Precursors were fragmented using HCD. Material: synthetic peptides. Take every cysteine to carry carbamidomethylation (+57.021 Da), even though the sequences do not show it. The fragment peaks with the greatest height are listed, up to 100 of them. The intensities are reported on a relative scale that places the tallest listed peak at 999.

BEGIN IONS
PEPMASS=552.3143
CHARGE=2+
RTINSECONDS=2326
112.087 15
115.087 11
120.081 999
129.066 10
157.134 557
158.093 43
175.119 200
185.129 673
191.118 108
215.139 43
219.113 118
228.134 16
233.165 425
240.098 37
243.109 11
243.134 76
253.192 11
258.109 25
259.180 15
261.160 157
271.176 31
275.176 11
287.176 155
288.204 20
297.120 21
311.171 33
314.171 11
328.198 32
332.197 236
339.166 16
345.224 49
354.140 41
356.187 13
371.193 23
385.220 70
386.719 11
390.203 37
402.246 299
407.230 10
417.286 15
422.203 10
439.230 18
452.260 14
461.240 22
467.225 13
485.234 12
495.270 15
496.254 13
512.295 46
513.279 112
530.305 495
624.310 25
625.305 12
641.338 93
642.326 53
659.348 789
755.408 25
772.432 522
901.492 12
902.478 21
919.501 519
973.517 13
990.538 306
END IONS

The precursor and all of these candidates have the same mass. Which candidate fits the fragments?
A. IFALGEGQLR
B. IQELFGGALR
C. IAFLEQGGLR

IAFLEQGGLR, choice C. b and y ion matches: 8 for A, 4 for B and 12 for C.

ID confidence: very strong
Assigned peaks: 112.087 [imm(R-NH3)], 120.081 [imm(F)], 157.134 [a2], 158.093 [y1-NH3], 175.119 [y1], 185.129 [b2], 191.118 [AF-CO internal], 215.139 [LE-CO internal], 219.113 [AF internal], 228.134 [GGL internal], 233.165 [FL-CO internal], 240.098 [EQ-H2O internal], 243.109 [QGG internal], 243.134 [LE internal], 258.109 [EQ internal], 261.160 [FL internal], 271.176 [y2-NH3], 288.204 [y2], 328.198 [y3-NH3], 332.197 [b3], 345.224 [y3], 371.193 [LEQ internal], 385.220 [y4-NH3], 386.719 [y7++], 390.203 [FLE internal], 402.246 [y4], 461.240 [AFLE internal], 513.279 [y5-NH3], 530.305 [y5], 641.338 [y6-H2O], 642.326 [y6-NH3], 659.348 [y6], 755.408 [y7-NH3], 772.432 [y7], 901.492 [y8-H2O], 902.478 [y8-NH3], 919.501 [y8], 973.517 [y9-NH3], 990.538 [y9]